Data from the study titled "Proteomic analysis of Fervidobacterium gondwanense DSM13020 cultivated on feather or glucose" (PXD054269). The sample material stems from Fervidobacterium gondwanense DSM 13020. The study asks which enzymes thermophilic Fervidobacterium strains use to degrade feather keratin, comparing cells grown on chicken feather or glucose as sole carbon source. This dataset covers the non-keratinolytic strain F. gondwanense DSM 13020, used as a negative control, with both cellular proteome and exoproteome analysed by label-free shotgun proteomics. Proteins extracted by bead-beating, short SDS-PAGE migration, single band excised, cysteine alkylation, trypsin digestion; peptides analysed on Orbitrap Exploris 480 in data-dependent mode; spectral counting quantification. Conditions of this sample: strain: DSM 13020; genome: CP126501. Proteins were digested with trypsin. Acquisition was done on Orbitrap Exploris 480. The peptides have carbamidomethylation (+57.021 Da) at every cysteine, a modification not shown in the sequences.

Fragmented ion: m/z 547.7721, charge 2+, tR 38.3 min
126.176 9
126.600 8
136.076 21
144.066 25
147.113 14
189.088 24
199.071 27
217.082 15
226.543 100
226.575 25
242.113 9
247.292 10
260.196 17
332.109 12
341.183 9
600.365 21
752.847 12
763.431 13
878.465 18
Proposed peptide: DTDYSGPVIK, probability 99%
Modifications: none | Calculated monoisotopic mass: 1093.5292 Da | Error: +0.4 ppm | Explained intensity: 52% | Bond coverage: 5 of 9 | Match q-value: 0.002 | Precursor neutral mass: 1093.530 Da
Ion assignments: [(199.071, "b2-H2O"), (189.088, "a2"), (600.365, "y6"), (136.076, "immonium Y"), (878.465, "y8"), (260.196, "y2"), (217.082, "b2"), (147.113, "y1"), (763.431, "y7"), (332.109, "b3"), (341.183, "internal-SGPV"), (242.113, "internal-SGP")]